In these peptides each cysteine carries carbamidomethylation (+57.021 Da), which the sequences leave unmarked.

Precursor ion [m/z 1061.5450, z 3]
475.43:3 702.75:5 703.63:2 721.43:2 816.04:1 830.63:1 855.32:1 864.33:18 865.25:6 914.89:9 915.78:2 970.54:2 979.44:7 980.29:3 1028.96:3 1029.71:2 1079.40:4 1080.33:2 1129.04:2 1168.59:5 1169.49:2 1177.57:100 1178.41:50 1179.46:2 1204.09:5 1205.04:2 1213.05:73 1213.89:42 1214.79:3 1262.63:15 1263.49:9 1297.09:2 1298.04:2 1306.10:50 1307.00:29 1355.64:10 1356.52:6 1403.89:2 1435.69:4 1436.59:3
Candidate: LAECVSVAPVTVETPPEPGATAFRLDTAQR
Reliability: confident, 99%
Other contenders: none close
Mods: only the fixed ones | Calculated mass: 3181.6078 Da | Intensity explained: 62% | Protein's organism: Homo sapiens | Measured neutral mass: 3181.613 Da | Residues the ladder does not order: L1-E3, C4-V5, P9-V10, P15-D26, T27-R30
Peak identities: y4 = 475.43, y16++ = 864.33, y17++ = 914.89, y18++ = 979.44, y19++ = 1028.96, y20++ = 1079.40, y22++ = 1177.57, y23++ = 1213.05, y24++ = 1262.63, y25++ = 1306.10, b13 = 1355.64, b13 M+1 = 1356.52, y27++ = 1435.69

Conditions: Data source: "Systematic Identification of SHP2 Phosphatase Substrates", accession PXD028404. Source organism: Homo sapiens. Experimental condition: strain: HEK293 SHP2 knockout; material: cells; genotype: SHP2 C459S/D425A substrate-trapping mutant; treatment: EGF. The digestion used trypsin. The mass spectrometer used was LTQ Orbitrap Velos, with CID as the fragmentation method. MS2 resolution: low (0.5 m/z tolerance).